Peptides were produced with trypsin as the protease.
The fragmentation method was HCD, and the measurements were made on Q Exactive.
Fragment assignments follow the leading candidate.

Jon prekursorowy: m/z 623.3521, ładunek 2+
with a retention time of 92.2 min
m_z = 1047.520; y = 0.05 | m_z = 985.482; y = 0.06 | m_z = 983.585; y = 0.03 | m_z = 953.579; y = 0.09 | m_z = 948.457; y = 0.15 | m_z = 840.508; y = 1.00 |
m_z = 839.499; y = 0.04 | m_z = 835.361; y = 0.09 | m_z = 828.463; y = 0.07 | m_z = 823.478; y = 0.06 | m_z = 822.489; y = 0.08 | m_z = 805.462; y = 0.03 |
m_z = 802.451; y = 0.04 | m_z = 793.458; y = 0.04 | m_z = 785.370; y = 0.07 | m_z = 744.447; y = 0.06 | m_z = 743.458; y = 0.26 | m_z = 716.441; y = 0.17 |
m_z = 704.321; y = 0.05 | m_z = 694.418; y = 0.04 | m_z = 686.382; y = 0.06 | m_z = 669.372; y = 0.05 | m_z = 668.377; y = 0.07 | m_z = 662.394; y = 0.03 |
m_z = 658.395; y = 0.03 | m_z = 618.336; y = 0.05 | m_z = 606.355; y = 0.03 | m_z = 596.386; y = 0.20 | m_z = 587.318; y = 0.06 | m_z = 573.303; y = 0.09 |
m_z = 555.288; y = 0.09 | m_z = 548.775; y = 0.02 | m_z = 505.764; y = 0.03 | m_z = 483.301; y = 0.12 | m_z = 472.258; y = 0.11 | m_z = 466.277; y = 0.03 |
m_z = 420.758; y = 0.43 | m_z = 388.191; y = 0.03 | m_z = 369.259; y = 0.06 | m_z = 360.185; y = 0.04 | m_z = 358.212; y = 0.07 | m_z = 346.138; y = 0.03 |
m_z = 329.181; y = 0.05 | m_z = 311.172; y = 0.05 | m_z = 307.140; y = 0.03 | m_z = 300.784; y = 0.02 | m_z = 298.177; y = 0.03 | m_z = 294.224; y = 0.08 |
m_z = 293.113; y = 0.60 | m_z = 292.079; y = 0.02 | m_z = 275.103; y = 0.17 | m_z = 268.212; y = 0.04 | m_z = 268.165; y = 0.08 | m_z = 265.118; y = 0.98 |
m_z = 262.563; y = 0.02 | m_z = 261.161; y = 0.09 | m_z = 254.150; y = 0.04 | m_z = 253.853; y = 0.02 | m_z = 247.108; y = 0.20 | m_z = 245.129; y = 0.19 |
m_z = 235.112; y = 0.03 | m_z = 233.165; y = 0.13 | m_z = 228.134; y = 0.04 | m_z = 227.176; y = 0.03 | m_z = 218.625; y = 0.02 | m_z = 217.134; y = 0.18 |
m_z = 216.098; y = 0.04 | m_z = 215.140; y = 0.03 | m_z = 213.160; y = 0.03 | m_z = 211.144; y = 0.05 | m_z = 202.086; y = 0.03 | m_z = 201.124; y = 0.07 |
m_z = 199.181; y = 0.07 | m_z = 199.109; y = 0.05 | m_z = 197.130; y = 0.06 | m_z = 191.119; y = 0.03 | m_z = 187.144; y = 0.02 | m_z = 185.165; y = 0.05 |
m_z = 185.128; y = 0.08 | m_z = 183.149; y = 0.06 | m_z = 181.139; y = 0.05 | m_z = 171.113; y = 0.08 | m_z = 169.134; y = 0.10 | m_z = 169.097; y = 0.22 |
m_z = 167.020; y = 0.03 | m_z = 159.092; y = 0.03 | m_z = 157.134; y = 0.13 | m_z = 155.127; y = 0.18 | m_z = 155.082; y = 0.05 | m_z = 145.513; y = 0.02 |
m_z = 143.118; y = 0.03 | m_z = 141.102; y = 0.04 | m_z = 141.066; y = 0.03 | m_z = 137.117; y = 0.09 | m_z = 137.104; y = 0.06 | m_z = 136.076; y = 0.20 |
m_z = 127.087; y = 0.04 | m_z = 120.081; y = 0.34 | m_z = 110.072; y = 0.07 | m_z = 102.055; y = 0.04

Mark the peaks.
155.127 y_1 +K(+8), 268.212 y_2 +L, 369.259 y_3 +T, 483.301 y_4 +N, 596.386 y_5 +L, 743.458 y_6 +F, 840.508 y_7 +P, 420.758 y_7^2, 953.579 y_8 +L, 293.113 b_2 +EY, 137.117 y_1-H2O, 466.277 y_4-NH3, 822.489 y_7-H2O, 823.478 y_7-NH3, 275.103 b_2-H2O, 388.191 b_3-H2O, 102.055 a_1, 265.118 a_2, 183.149 int LP-CO, 187.144 int TL-CO, 197.130 int TL-H2O, 211.144 int LP, 215.140 int TL, 216.098 int NT, 217.134 int PF-CO, 228.134 int LN, 233.165 int FL-CO, 245.129 int PF, 261.161 int FL, 311.172 int LNT-H2O, 329.181 int LNT, 358.212 int LPF, 472.258 int PFLN, 573.303 int PFLNT, 120.081 Imm-F, 136.076 Imm-Y

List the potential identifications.
EYLPFLNTLK(+8) (confidence 99%)

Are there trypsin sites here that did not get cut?
There are none.

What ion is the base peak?
m/z 840.508: y_7, the last 7 residues (PFLNTLK), charge 1+.

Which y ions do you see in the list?
y1, y2, y3, y4, y5, y6, y7 and y8.

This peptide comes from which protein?
Elongator complex protein 1 (ELP1, O95163), residues 916 to 925.